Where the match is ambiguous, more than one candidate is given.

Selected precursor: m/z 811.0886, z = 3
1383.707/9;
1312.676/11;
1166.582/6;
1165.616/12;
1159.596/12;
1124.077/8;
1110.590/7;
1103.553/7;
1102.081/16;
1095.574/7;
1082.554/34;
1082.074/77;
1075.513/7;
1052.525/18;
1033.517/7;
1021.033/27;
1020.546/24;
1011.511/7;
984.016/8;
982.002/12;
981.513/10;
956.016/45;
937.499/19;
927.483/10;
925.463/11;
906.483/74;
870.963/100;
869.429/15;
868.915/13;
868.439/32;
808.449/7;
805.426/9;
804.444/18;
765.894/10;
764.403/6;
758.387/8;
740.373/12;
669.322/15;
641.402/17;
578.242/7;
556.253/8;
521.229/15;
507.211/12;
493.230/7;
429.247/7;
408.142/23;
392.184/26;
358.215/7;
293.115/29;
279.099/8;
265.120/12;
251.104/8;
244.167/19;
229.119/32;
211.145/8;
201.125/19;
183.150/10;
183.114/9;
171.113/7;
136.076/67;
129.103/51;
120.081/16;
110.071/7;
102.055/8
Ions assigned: y2 244.167, y7 808.449, y8 937.499, y9 1052.525, y10 1165.616, y11 1312.676, y12 1383.707, y13(2+) 765.894, y15(2+) 870.963, y16(2+) 906.483, y17(2+) 956.016, y18(2+) 1020.546, y19(2+) 1102.081, y20(2+) 1159.596, b2 229.119, b3 392.184, b4 521.229, y1-18 129.103, a2 201.125, a4 493.230, precursor-17(3+) 805.426, VA internal 171.113, PL-28 internal 183.150, PL internal 211.145, DY-28 internal 251.104, YE-28 internal 265.120, DY internal 279.099, YE internal 293.115, PLF internal 358.215, DYE internal 408.142, DYEV internal 507.211, E immonium 102.055, H immonium 110.071, F immonium 120.081, Y immonium 136.076
Top hit: IDYEVAPLFAFLDEAAERHPK, 99%
Share of listed intensity explained: 65%; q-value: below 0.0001; Source protein: Long-chain-fatty-acid--CoA ligase (fadD, Q72C31); Protein positions: 15-35; Species: Nitratidesulfovibrio vulgaris

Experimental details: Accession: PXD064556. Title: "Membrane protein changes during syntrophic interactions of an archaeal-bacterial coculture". The study covers Nitratidesulfovibrio vulgaris str. Hildenborough and Methanococcus maripaludis S2. Conditions of this sample: material: whole cells; medium: CCMA medium, anaerobic, 37 °C; time: stationary phase. For digestion, trypsin was used. The instrument in this experiment was Orbitrap Exploris 480; ions were fragmented by HCD.